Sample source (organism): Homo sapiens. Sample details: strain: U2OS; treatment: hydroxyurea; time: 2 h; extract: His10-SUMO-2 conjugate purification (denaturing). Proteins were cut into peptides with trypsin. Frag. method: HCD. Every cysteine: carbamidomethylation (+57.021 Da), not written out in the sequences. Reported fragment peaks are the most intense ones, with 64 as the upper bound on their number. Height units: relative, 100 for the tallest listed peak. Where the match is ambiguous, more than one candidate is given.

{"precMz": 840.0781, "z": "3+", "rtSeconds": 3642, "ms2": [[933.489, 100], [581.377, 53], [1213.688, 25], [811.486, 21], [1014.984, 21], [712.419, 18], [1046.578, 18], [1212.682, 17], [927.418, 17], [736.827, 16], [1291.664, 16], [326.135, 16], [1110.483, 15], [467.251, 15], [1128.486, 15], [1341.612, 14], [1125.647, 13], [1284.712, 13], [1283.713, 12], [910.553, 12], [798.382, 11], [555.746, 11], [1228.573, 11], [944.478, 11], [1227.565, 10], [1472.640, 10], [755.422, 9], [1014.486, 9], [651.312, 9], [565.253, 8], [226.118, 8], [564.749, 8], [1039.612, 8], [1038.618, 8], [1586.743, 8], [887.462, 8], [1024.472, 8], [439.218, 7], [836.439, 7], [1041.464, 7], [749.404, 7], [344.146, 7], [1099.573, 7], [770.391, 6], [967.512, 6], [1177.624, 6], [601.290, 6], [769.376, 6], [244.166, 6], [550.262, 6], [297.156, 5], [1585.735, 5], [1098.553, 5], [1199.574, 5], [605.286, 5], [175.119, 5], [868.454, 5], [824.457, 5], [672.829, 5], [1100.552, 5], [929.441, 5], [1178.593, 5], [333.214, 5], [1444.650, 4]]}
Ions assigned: 333.214 -> y3 +SVK | 749.404 -> y7 | 836.439 -> y8 +S | 933.489 -> y9 +P | 467.251 -> y9^2+ | 1046.578 -> y10 +L | 1177.624 -> y11 +M | 1291.664 -> y12 +N | 550.262 -> b4 | 651.312 -> b5 +T | 798.382 -> b6 +F | 927.418 -> b7 +E | 1041.464 -> b8 +N | 1128.486 -> b9 +S | 564.749 -> b9^2+ | 1227.565 -> b10 +V | 1341.612 -> b11 +N | 1472.640 -> b12 +M | 736.827 -> b12^2+ | 1585.735 -> b13 +L | 1110.483 -> b9-H2O | 555.746 -> b9-H2O^2+ | 605.286 -> b10-H2O^2+ | 1199.574 -> a10 | 1444.650 -> a12 | 565.253 -> b9^2+ 13C | 1228.573 -> b10 13C | 1586.743 -> b13 13C
Ranked matches:
1. RETYTFENSVNMLPSSTEVSVK [firm, 99%]
Mass error: +2.7 ppm
Bonds covered: 13 of 21
Neutral mass: 2517.212 Da